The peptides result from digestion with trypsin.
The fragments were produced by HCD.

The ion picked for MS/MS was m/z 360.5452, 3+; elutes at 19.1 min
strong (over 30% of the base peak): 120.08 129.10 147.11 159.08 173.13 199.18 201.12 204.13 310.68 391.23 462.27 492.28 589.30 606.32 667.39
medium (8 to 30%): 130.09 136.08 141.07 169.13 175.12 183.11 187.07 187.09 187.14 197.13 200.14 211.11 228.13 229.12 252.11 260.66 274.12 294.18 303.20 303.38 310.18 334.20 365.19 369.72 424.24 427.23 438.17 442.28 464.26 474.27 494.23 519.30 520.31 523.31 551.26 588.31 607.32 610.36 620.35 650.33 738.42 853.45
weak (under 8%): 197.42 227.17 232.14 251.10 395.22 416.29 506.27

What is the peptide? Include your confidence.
{"ILDAGGHIVGK": "99%"}

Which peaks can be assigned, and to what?
m/z 147.11: y1
m/z 204.13: y2
m/z 303.20: y3
m/z 416.29: y4
m/z 610.36: y6
m/z 667.39: y7
m/z 334.20: y7++
m/z 738.42: y8
m/z 369.72: y8++
m/z 853.45: y9
m/z 427.23: y9++
m/z 227.17: b2
m/z 129.10: y1-H2O
m/z 130.09: y1-NH3
m/z 199.18: a2
m/z 252.11: int(GGH)
m/z 365.19: int(GGHI)

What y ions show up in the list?
y1, y2, y3, y4, y6, y7, y8 and y9.